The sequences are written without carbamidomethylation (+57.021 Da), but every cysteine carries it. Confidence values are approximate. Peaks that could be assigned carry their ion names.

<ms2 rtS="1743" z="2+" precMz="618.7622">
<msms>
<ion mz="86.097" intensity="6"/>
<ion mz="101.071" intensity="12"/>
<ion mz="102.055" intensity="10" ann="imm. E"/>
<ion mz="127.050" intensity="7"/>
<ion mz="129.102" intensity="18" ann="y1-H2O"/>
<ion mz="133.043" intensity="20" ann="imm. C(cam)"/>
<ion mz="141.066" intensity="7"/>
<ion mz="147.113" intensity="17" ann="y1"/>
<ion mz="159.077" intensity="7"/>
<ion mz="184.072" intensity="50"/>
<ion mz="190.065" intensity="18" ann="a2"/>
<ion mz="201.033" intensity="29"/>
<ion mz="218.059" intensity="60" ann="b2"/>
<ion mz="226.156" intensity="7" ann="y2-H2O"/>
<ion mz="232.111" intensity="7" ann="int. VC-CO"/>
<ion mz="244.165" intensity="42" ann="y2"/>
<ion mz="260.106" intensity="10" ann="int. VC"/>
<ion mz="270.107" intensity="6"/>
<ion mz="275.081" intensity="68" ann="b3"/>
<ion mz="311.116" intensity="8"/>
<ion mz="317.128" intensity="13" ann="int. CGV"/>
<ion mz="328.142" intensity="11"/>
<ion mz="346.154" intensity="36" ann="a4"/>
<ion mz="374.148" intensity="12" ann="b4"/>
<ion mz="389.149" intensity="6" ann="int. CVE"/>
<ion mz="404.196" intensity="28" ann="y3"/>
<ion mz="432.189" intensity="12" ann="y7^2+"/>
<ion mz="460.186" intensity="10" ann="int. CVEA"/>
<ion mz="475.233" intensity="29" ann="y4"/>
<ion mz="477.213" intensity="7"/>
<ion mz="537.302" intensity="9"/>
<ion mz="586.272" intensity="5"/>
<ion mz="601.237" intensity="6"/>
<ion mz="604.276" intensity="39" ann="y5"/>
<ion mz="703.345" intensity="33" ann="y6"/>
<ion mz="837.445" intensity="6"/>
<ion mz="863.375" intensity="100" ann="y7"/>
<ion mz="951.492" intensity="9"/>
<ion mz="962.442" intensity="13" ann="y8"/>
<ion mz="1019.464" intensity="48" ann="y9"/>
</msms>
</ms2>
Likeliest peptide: GCGVCVEACPK (confidence 0.99)
PTMs: only the fixed ones
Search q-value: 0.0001
Source protein: pyruvate dehydrogenase (NADP(+)) (GL50803_00114609, E2RTZ1)
Position in protein: 789-799

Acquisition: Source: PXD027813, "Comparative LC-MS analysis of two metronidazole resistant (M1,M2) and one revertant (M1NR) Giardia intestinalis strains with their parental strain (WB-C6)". The biological source of the sample is Giardia lamblia ATCC 50803. Conditions of this sample: material: trophozoite cells; medium: TYI-S-33; strain: WB-C6; genotype: parental, metronidazole sensitive. Proteolysis was carried out with trypsin. Precursors were fragmented using HCD; instrument: Q Exactive Plus.